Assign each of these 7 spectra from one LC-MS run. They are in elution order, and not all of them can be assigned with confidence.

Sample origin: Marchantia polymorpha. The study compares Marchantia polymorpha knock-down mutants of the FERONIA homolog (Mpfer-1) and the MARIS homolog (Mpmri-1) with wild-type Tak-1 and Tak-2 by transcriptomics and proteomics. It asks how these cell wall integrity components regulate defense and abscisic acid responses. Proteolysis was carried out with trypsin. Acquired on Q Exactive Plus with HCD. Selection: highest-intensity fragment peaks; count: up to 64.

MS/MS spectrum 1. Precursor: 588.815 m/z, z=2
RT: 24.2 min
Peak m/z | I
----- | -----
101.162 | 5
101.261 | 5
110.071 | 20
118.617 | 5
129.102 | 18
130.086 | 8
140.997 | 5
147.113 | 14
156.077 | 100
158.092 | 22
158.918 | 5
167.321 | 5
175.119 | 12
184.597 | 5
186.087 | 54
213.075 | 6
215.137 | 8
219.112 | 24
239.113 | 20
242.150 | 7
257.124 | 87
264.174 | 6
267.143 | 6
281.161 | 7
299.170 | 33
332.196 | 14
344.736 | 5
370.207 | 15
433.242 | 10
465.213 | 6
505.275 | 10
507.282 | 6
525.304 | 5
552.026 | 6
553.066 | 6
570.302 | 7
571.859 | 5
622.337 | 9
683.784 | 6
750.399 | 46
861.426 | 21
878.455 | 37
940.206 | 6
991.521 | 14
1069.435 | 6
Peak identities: 147.113 (y1), 622.337 (y6), 750.399 (y8), 878.455 (y9), 186.087 (b2), 299.170 (b3), 129.102 (y1-H2O), 130.086 (y1-NH3), 861.426 (y9-NH3), 281.161 (b3-H2O), 158.092 (a2), 257.124 (QGA internal), 370.207 (AIQG internal)
Candidates, best first:
- NAIQGATTTATK [strong, 90%]
Calculated mass: 1175.6146 Da
Cleavages seen: 5 of 11

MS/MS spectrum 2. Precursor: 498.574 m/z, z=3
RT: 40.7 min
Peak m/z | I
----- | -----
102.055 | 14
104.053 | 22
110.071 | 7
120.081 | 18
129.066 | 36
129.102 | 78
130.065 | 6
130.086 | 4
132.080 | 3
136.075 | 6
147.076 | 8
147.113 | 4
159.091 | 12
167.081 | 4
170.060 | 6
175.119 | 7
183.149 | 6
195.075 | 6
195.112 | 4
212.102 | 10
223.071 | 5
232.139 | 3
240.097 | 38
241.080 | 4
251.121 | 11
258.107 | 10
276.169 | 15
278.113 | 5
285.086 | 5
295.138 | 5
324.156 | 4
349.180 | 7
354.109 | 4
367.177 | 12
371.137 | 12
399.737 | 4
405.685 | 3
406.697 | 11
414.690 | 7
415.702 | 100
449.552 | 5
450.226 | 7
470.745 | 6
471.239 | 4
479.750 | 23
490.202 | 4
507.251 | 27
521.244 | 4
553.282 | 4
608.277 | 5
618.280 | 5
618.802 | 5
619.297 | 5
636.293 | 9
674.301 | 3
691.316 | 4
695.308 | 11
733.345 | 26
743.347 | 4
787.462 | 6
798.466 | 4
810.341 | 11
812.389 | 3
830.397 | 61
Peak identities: 175.119 (y1), 349.180 (y3), 450.226 (y4), 507.251 (y5), 636.293 (y6), 733.345 (y7), 367.177 (y7^2+), 830.397 (y8), 415.702 (y8^2+), 479.750 (y9^2+), 553.282 (y10^2+), 618.802 (y11^2+), 258.107 (b2), 618.280 (y6-H2O), 812.389 (y8-H2O), 406.697 (y8-H2O^2+), 470.745 (y9-H2O^2+), 471.239 (y9-NH3^2+), 240.097 (b2-H2O), 241.080 (b2-NH3), 371.137 (b3-H2O), 743.347 (b6-H2O), 102.055 (a1), 195.112 (PP internal), 276.169 (FK internal), 324.156 (PPE internal), 104.053 (Imm-M), 120.081 (Imm-F)
Candidates, best first:
- EQMFKPPEGTSSR [very strong, 99%]
Calculated mass: 1492.6980 Da
Cleavages seen: 10 of 12

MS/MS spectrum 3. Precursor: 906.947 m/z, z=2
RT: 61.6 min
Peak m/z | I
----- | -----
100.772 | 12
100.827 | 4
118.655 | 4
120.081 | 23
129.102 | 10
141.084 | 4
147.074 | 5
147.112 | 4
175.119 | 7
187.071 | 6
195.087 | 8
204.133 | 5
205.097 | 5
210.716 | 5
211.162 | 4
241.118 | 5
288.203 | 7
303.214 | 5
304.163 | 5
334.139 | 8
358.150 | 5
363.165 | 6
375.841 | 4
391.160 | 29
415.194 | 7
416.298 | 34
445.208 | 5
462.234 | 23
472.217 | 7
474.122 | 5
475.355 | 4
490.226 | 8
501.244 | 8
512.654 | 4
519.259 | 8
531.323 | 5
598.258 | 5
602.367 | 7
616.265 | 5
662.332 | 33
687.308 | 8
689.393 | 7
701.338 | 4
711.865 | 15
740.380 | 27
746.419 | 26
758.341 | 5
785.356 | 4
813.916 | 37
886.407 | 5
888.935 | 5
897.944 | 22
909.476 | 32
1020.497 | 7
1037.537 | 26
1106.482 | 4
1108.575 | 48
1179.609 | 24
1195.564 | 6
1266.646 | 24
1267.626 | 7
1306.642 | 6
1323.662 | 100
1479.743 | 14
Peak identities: 147.112 (y1), 303.214 (y2), 416.298 (y3), 531.323 (y4), 602.367 (y5), 689.393 (y6), 746.419 (y7), 909.476 (y8), 1037.537 (y9), 1108.575 (y10), 1179.609 (y11), 1266.646 (y12), 1323.662 (y13), 662.332 (y13^2+), 711.865 (y14^2+), 1479.743 (y15), 740.380 (y15^2+), 813.916 (y16^2+), 187.071 (b2), 334.139 (b3), 391.160 (b4), 490.226 (b5), 129.102 (y1-H2O), 1020.497 (y9-NH3), 1306.642 (y13-NH3), 472.217 (b5-H2O), 616.265 (b7-H2O), 687.308 (b8-H2O), 758.341 (b9-H2O), 886.407 (b10-H2O), 1106.482 (b12-H2O), 363.165 (a4), 462.234 (a5), 897.944 (prec-H2O^2+), 205.097 (FG internal), 304.163 (FGV internal), 120.081 (Imm-F)
Candidates, best first:
- GEFGVGSAAQYGSADLRK [very strong, 99%]
Calculated mass: 1811.8802 Da
Cleavages seen: 16 of 17

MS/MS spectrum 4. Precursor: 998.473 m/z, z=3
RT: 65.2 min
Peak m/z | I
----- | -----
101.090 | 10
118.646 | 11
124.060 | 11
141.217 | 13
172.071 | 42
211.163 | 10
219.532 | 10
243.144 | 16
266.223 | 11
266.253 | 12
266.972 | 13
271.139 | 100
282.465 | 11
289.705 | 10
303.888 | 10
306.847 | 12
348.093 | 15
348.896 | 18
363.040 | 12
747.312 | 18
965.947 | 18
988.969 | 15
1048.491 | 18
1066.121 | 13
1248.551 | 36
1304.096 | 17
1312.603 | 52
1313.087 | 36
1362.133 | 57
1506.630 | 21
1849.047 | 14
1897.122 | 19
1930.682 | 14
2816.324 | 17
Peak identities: 747.312 (y6), 1048.491 (y19^2+), 1312.603 (y25^2+), 1362.133 (y26^2+), 172.071 (b2), 271.139 (b3), 1304.096 (y25-NH3^2+), 243.144 (a3)
Candidates, best first:
- NGVVGASAQNPHEIIGSGETSLQNC(+57.02)NSPR [weak, 60%]

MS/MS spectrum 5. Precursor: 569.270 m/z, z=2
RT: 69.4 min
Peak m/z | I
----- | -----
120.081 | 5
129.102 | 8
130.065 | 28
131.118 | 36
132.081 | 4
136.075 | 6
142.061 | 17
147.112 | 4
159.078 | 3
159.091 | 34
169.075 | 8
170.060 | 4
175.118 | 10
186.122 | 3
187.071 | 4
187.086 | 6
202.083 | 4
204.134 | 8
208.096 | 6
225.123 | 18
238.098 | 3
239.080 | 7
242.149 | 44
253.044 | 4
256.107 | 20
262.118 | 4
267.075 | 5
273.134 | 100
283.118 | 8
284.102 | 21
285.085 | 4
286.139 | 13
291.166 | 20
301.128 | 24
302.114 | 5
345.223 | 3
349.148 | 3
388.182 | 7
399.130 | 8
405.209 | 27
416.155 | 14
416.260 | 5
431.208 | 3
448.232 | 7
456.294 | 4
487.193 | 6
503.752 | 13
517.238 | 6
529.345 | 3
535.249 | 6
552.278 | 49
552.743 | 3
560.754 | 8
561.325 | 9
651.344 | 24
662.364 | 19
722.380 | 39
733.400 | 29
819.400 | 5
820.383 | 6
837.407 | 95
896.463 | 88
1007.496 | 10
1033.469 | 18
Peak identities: 147.112 (y1), 204.134 (y2), 291.166 (y3), 405.209 (y4), 552.278 (y5), 651.344 (y6), 722.380 (y7), 837.407 (y8), 301.128 (b2), 416.155 (b3), 487.193 (b4), 129.102 (y1-H2O), 186.122 (y2-H2O), 388.182 (y4-NH3), 535.249 (y5-NH3), 819.400 (y8-H2O), 820.383 (y8-NH3), 283.118 (b2-H2O), 284.102 (b2-NH3), 399.130 (b3-NH3), 273.134 (a2), 560.754 (prec-NH3^2+), 159.078 (DA-CO internal), 187.071 (DA internal), 202.083 (NS internal), 262.118 (FN internal), 286.139 (DAV internal), 302.114 (WD internal), 349.148 (FNS internal), 120.081 (Imm-F), 159.091 (Imm-W)
Candidates, best first:
- NWDAVFNSGK [very strong, 99%]
Calculated mass: 1136.5251 Da
Cleavages seen: 8 of 9

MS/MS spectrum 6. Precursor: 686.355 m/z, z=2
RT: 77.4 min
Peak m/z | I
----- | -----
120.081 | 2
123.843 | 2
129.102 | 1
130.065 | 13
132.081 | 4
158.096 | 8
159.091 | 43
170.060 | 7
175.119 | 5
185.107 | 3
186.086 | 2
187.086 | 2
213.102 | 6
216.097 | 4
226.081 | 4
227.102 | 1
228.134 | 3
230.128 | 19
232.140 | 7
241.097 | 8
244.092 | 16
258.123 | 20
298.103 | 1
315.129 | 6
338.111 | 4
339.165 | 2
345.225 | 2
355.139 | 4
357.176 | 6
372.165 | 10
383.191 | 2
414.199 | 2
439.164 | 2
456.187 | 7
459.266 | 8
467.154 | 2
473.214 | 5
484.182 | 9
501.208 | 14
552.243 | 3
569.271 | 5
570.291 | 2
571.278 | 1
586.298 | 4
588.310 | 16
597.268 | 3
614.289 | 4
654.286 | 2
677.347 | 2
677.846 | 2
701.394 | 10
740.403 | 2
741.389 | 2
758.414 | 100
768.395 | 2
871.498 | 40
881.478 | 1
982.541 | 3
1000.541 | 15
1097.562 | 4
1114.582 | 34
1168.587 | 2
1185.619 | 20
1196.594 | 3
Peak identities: 175.119 (y1), 232.140 (y2), 345.225 (y3), 459.266 (y4), 588.310 (y5), 701.394 (y6), 758.414 (y7), 871.498 (y8), 1000.541 (y9), 1114.582 (y10), 1185.619 (y11), 258.123 (b2), 372.165 (b3), 501.208 (b4), 614.289 (b5), 571.278 (y5-NH3), 740.403 (y7-H2O), 741.389 (y7-NH3), 1097.562 (y10-NH3), 1168.587 (y11-NH3), 355.139 (b3-NH3), 484.182 (b4-NH3), 597.268 (b5-NH3), 654.286 (b6-NH3), 230.128 (a2), 473.214 (a4), 586.298 (a5), 677.347 (prec-H2O^2+), 677.846 (prec-NH3^2+), 186.086 (AN internal), 216.097 (NE-CO internal), 226.081 (NE-H2O internal), 228.134 (NL internal), 244.092 (NE internal), 315.129 (ANE internal), 339.165 (NEI-H2O internal), 357.176 (NEI internal), 414.199 (NEIG internal), 159.091 (Imm-W)
Candidates, best first:
- WANEIGIENLGR [very strong, 99%]
Calculated mass: 1370.6943 Da
Cleavages seen: 11 of 11

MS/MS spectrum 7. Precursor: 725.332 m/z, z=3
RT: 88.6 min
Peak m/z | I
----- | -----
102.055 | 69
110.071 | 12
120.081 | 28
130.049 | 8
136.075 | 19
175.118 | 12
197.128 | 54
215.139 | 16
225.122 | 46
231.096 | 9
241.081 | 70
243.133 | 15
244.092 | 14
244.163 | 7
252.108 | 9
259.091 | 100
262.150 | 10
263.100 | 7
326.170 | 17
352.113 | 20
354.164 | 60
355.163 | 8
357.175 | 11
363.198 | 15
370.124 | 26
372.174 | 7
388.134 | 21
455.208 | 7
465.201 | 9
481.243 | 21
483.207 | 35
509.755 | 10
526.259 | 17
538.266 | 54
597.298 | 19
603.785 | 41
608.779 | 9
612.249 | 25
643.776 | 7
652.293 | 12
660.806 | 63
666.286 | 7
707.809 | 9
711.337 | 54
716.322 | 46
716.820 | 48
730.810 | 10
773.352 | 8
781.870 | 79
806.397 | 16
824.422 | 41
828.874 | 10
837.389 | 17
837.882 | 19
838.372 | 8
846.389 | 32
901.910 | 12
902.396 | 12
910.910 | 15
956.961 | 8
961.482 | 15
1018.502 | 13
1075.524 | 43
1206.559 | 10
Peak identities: 175.118 (y1), 262.150 (y2), 363.198 (y3), 526.259 (y4), 597.298 (y5), 711.337 (y6), 824.422 (y7), 961.482 (y8), 481.243 (y8^2+), 1018.502 (y9), 509.755 (y9^2+), 1075.524 (y10), 538.266 (y10^2+), 1206.559 (y11), 603.785 (y11^2+), 660.806 (y12^2+), 781.870 (y14^2+), 846.389 (y15^2+), 910.910 (y16^2+), 225.122 (b2), 354.164 (b3), 483.207 (b4), 612.249 (b5), 652.293 (y12-NH3^2+), 716.322 (y13-H2O^2+), 716.820 (y13-NH3^2+), 773.352 (y14-NH3^2+), 837.389 (y15-H2O^2+), 837.882 (y15-NH3^2+), 901.910 (y16-H2O^2+), 902.396 (y16-NH3^2+), 465.201 (b4-H2O), 197.128 (a2), 326.170 (a3), 455.208 (a4), 215.139 (LE-CO internal), 231.096 (EE-CO internal), 241.081 (EE-H2O internal), 243.133 (LE internal), 244.092 (EN internal), 252.108 (GGH internal), 259.091 (EE internal), 357.175 (IEN internal), 370.124 (EEE-H2O internal), 372.174 (LEE internal), 388.134 (EEE internal), 102.055 (Imm-E), 110.071 (Imm-H), 136.075 (Imm-Y)
Candidates, best first:
- (-17.03)-QLEEEIENMGGHLNAYTSR [very strong, 99%]
Calculated mass: 2172.9746 Da
Cleavages seen: 16 of 18